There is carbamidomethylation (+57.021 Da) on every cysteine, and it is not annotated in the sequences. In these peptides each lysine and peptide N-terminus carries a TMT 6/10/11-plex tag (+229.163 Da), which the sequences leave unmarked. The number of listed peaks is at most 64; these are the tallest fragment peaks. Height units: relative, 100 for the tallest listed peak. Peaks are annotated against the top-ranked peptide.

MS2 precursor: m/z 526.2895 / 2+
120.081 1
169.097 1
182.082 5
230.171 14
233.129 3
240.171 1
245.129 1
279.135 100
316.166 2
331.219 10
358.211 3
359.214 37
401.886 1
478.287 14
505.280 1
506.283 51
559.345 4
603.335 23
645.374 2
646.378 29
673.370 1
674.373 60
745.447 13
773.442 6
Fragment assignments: y1 +Y (182.082), y2 +P (279.135), b1 +E (359.214), b2 +F (506.283), b3 +P (603.335), b4 +A (674.373), b5 +V (773.442), a1 (331.219), a2 (478.287), a4 (646.378), a5 (745.447), internal-PA (169.097), internal-FP (245.129), internal-FPA (316.166), immonium F (120.081), intact tag (230.171)
Putative peptide: EFPAVPY
Confidence: 99%
Theoretical neutral mass: 1050.5589 Da
Precursor error: +5.3 ppm
Matched intensity: 96%
Backbone bonds with an ion: 6 of 6
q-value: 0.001
Neutral mass: 1050.564 Da
Residues the ladder does not order: none

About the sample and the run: This one is from Mus musculus. Sample details: material: pancreatic islets; extract: acyl-RAC palmitoylated protein enrichment. Enzyme: trypsin. Instrument used: Q Exactive HF.